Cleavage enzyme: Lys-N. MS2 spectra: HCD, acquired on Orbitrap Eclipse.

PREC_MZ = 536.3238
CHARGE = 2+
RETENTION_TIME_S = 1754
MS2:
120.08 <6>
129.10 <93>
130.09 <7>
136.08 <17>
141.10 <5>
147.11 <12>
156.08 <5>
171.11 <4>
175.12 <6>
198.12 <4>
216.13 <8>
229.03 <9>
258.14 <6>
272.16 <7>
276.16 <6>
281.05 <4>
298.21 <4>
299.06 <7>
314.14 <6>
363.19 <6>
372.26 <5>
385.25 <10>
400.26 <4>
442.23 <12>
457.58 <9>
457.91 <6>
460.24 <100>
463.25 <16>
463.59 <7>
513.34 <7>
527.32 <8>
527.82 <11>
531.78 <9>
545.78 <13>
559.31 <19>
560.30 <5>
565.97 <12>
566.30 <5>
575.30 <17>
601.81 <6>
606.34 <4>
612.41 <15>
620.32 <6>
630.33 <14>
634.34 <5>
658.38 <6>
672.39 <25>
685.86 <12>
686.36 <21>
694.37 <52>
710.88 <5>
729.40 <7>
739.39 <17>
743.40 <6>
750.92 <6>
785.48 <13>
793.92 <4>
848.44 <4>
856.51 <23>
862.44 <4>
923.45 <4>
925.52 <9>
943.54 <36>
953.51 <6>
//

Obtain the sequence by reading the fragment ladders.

Precursor m/z 536.3238, charge 2+, neutral mass 1070.633 Da.

y series, reading in from the C-terminus, initial value water plus a proton (19.018):
y1 147.11: +128.09 = K
y2 276.16: +129.05 = E
y3 363.19: +87.03 = S
y4 460.24: +97.05 = P
y5 559.31: +99.07 = V
y6 672.39: +113.08 = L/I
y7 785.48: +113.09 = L/I
y8 856.51: +71.03 = A
y9 943.54: +87.03 = S
From the last y ion to the intact peptide (MH+): 128.10 = K

With a proton (1.007) as the starting point, the b ladder from the N-terminus reads:
b2 216.13: +215.12 = a gap consistent with K + S
b4 400.26: +184.13 = a gap consistent with A + L/I
b5 513.34: +113.08 = L/I
b6 612.41: +99.07 = V
b? 925.52: +313.11 = a gap that this step does not resolve
Final b -> MH+ less water: 128.11 = K

We match the spectrum to KSAILVPSEK, calculated mass 1070.634 Da. These steps cannot tell L from I.

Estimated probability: 0.99
Annotated peaks: {"129.10": "y1-H2O", "130.09": "y1-NH3", "147.11": "y1", "198.12": "b2-H2O", "216.13": "b2", "258.14": "y2-H2O", "272.16": "internal SAI", "276.16": "y2", "298.21": "internal AIL", "314.14": "internal PSE", "363.19": "y3", "372.26": "a4", "400.26": "b4", "442.23": "y4-H2O", "460.24": "y4", "513.34": "b5", "527.32": "precursor-H2O^2+", "527.82": "precursor-NH3^2+", "559.31": "y5", "612.41": "b6", "672.39": "y6", "785.48": "y7", "856.51": "y8", "925.52": "b9", "943.54": "y9"}